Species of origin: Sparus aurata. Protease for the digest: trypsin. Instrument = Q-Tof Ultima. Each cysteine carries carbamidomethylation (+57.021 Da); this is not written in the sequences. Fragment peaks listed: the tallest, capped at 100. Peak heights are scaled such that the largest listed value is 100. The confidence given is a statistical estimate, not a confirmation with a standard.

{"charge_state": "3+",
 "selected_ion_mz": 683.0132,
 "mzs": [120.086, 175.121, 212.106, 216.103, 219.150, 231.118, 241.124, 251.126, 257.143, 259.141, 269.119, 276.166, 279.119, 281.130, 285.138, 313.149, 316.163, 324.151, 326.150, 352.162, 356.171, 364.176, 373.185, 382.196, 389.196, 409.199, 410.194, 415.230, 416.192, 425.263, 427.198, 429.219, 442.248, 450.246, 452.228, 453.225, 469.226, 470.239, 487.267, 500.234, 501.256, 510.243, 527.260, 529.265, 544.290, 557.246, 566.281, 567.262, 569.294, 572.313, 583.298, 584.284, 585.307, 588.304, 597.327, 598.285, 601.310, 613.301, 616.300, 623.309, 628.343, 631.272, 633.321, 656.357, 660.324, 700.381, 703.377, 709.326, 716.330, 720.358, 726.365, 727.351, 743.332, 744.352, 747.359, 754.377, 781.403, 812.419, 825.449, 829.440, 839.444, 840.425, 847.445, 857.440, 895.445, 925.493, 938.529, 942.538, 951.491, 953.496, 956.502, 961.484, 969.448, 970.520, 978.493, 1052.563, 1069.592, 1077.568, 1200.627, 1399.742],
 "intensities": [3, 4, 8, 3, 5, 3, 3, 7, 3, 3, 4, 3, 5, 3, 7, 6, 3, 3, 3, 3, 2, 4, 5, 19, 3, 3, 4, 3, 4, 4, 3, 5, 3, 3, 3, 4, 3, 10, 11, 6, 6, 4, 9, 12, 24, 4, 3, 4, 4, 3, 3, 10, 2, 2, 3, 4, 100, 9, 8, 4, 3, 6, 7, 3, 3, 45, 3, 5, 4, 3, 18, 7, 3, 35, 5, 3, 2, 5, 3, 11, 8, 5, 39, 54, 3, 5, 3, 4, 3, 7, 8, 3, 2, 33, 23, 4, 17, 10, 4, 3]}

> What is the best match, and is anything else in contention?
  LMHFSQLLVMFVGGPNTR	very strong

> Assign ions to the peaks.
{"y1": 175.12, "int PN": 212.11, "int VM": 231.12, "int HF-CO": 257.14, "y2-NH3": 259.14, "y2": 276.17, "int MF": 279.12, "int HF": 285.14, "int GGPN": 326.15, "b3-H2O": 364.18, "y3-NH3": 373.19, "b3": 382.20, "y8-H2O^2": 415.23, "b7^2": 429.22, "y4-NH3": 470.24, "y4": 487.27, "y5-NH3": 527.26, "b4": 529.27, "y5": 544.29, "y6-H2O": 583.30, "y6-NH3": 584.28, "a5": 588.30, "b5-H2O": 598.29, "y6": 601.31, "b5": 616.30, "y7": 700.38, "b6": 744.35, "b15^2": 829.44, "b7-H2O": 839.44, "b7-NH3": 840.43, "y8": 847.45, "b7": 857.44, "b8-NH3": 953.50, "b8": 970.52, "y9": 978.49, "b9-NH3": 1052.56, "b9": 1069.59, "y10": 1077.57, "b10": 1200.63}

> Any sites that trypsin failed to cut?
Zero.

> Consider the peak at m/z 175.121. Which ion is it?
The peak at m/z 175.121 is the ion y1, which here means the last residue (R), charge 1+.

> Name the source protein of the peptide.
3-hydroxyanthranilate 3,4-dioxygenase (HAAO, A0A671V7P0), residues 29 to 46.

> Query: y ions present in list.
y1, y2, y4, y5, y6, y7, y8, y9 and y10.